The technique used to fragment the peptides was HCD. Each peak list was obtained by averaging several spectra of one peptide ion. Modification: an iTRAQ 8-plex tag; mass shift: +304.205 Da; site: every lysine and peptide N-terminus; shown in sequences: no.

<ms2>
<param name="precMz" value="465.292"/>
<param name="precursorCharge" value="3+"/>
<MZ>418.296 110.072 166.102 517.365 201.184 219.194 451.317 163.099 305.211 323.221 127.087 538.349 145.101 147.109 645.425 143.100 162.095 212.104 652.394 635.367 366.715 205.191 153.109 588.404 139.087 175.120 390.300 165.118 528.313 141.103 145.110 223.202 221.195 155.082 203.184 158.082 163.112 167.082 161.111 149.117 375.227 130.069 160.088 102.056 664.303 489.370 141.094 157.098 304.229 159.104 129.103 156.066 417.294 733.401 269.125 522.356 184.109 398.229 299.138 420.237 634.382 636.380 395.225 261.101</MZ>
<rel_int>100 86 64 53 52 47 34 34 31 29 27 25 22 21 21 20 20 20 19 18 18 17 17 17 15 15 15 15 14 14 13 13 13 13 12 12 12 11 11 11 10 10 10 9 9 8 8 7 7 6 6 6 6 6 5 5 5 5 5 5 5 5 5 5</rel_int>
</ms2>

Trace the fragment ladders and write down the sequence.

The neutral mass of the precursor (m/z 465.292, 3+) is 1392.854 Da.

Take water plus a proton (19.018) as the start and read the y series from the C-terminus:
y1 451.317: +432.299 = K(+304.21)
y2 538.349: +87.032 = S
y3 652.394: +114.045 = N
Final y -> MH+: 741.47 = an open gap

b ions read from the N-terminal end; the starting point is a proton (1.007):
b1 418.296: +417.289 = L/I with the terminal +304.21
b2 517.365: +99.069 = V
b3 588.404: +71.039 = A
b4 645.425: +57.021 = G

Joining the ladders at b 645.425 and y 652.394: 97.05 = P

Answer: the peptide is LVAGPNSK, with calculated mass 1392.855 Da. Note that the steps do not separate L from I.

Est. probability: 99%
Matched peaks: 451.317 = y1, 538.349 = y2, 652.394 = y3, 375.227 = y4^2+, 418.296 = b1, 517.365 = b2, 588.404 = b3, 645.425 = b4, 634.382 = y3-18, 635.367 = y3-17, 366.715 = y4-17^2+, 395.225 = y5-17^2+, 390.300 = a1, 489.370 = a2, 269.125 = internal GPN, 299.138 = internal PNS, 305.211 = tag ion, 636.380 = y3-17 iso1